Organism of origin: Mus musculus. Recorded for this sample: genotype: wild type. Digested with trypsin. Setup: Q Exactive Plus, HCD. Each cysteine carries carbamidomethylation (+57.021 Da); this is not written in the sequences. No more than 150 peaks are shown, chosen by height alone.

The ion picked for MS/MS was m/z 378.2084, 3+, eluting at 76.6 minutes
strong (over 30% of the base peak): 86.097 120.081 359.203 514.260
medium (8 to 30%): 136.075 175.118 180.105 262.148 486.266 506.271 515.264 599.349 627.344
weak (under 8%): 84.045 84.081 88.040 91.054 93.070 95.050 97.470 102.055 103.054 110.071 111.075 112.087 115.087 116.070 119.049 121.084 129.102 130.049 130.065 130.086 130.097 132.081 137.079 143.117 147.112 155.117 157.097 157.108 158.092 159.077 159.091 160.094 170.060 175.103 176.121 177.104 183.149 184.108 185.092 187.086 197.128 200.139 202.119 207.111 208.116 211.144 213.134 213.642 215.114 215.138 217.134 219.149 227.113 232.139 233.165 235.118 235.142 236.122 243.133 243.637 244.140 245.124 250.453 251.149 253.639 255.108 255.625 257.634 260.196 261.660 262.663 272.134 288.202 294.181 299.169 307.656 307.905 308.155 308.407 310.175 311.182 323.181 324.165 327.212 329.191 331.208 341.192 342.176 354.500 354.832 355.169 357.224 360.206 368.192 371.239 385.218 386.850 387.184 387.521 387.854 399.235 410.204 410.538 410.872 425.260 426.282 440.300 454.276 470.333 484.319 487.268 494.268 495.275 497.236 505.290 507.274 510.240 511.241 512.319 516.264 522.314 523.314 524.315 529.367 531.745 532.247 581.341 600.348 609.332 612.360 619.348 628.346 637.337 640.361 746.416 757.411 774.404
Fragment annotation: [(175.118, "y1 +R"), (262.148, "y2 +S"), (359.203, "y3 +P"), (180.105, "y3²⁺"), (506.271, "y4 +F"), (253.639, "y4²⁺"), (619.348, "y5 +I"), (272.134, "b2 +DR"), (385.218, "b3 +I"), (514.260, "b4 +E"), (257.634, "b4²⁺"), (627.344, "b5 +I"), (157.108, "y1-H2O"), (158.092, "y1-NH3"), (245.124, "y2-NH3"), (341.192, "y3-H2O"), (342.176, "y3-NH3"), (255.108, "b2-NH3"), (368.192, "b3-NH3"), (184.108, "b3-H2O²⁺"), (497.236, "b4-NH3"), (609.332, "b5-H2O"), (88.040, "a1"), (244.140, "a2"), (357.224, "a3"), (486.266, "a4"), (599.349, "a5"), (157.097, "internal PS-CO"), (185.092, "internal PS"), (215.138, "internal IE-CO"), (243.133, "internal IE"), (399.235, "internal RIE"), (512.319, "internal RIEI"), (84.045, "E-H2O immonium"), (86.097, "L/I immonium"), (102.055, "E immonium"), (112.087, "R-NH3 immonium"), (120.081, "F immonium"), (121.084, "F immonium iso1"), (176.121, "y1 iso1"), (360.206, "y3 iso1"), (487.268, "a4 iso1"), (507.274, "y4 iso1"), (515.264, "b4 iso1"), (516.264, "b4 iso2"), (600.348, "a5 iso1"), (628.346, "b5 iso1")]
Sequence: DRIEIFPSR 99%
Molecular formula: C50H81N15O15
Calculated monoisotopic mass: 1131.6037 Da
Mass error: -0.3 ppm
Share of listed intensity explained: 71%
Backbone bonds with an ion: 7 of 8
Protein match: V-type proton ATPase subunit D (Atp6v1d, P57746)
Location: 5-13